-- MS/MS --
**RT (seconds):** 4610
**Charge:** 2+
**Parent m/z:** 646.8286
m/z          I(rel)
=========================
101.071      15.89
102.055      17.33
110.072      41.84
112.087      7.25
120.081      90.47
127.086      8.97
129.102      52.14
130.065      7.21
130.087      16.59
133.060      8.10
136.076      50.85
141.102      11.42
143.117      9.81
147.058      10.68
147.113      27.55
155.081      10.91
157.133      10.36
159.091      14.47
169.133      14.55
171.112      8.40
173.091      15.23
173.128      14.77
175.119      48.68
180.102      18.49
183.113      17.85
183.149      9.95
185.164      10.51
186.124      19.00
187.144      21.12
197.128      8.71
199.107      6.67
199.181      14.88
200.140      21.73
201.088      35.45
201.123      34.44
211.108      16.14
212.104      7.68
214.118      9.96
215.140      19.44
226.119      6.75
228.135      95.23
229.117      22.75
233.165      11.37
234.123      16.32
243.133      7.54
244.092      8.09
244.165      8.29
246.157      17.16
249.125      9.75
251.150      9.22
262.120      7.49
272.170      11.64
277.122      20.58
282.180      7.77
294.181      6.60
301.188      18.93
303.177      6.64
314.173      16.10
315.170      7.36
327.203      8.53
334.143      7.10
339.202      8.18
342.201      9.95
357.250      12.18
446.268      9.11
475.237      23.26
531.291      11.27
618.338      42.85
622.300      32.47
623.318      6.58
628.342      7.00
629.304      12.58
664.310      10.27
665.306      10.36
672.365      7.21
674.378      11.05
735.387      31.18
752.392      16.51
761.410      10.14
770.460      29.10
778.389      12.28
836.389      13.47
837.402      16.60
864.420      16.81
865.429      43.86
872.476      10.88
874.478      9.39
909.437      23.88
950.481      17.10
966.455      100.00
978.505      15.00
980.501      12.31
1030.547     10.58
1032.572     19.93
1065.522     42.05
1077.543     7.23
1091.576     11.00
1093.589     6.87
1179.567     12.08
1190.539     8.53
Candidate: INVGC[+71.0371]IFC[+71.0371]GPK
Reliability: 99%
PTMs: propionamide on C5 and propionamide on C8
Chemical formula: C57H93N15O15S2
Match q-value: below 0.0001
Source protein: HBS1-like protein (HBS1L, Q9Y450)
Residues: 562-572
Taxon: Homo sapiens
Precursor neutral mass: 1291.643 Da
Residues whose order the peaks leave open: none
Ion assignments: 966.455 [y8]; 228.135 [b2]; 120.081 [immonium F]; 129.102 [y1-H2O]; 1065.522 [y9]; 622.300 [y5]; 735.387 [y6]; 147.113 [y1]; 909.437 [y7]; 475.237 [y4]; 200.140 [a2]; 301.188 [y3]; 130.087 [y1-NH3]; 211.108 [b2-NH3]; 1179.567 [y10]; 327.203 [b3]; 244.165 [y2]

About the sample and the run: The sample analysed here came from Homo sapiens. Digestion protease: trypsin. The spectra come from Q Exactive HF, and fragmentation was by HCD.